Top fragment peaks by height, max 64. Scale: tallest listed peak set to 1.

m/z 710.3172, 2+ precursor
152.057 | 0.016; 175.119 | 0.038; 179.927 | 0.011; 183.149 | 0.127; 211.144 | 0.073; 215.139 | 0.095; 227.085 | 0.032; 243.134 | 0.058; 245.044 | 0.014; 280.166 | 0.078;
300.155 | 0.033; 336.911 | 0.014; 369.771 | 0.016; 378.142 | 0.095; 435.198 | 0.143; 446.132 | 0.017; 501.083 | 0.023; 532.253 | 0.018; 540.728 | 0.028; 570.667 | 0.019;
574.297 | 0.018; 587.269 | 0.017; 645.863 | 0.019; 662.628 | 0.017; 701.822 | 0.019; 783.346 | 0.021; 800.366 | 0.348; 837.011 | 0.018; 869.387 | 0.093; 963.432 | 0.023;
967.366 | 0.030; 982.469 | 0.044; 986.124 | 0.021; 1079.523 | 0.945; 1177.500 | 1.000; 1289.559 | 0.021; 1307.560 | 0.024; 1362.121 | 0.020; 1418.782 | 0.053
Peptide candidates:
1) IEPIS[Phospho]PNGNQDR [confident, 99%]
Modified residues: phosphorylation on S5
Molecular formula: C55H91N18O24P
Calculated mass: 1418.6191 Da
Mass error: +0.5 ppm
Bonds covered: 6 of 11
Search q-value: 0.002
Protein match: human endogenous retrovirus K endopeptidase (gag, Q61213)
Species: Mus musculus
Residues the ladder does not order: I1-E2, P6-G8, N9-D11
Fragment ions: 175.119 (y1), 532.253 (y4), 800.366 (y7), 967.366 (y8), 540.728 (y9^2), 1177.500 (y10), 243.134 (b2), 783.346 (y7-NH3), 869.387 (y8-H3PO4), 435.198 (y8-H3PO4^2), 982.469 (y9-H3PO4), 1079.523 (y10-H3PO4), 215.139 (a2), 183.149 (internal PI-CO), 211.144 (internal PI), 378.142 (internal PIS[Phospho])

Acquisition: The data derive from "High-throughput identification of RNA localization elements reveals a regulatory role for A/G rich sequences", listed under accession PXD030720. Species sampled: Mus musculus. Experimental condition: material: RNA pull-down eluate from differentiated neuronal cell lysate; extract: desthiobiotinylated RNA affinity purification. The proteins underwent trypsin digestion. The spectra were recorded on Q Exactive HF. Where isotope peaks gave a fragment's charge, it was converted to its singly charged m/z.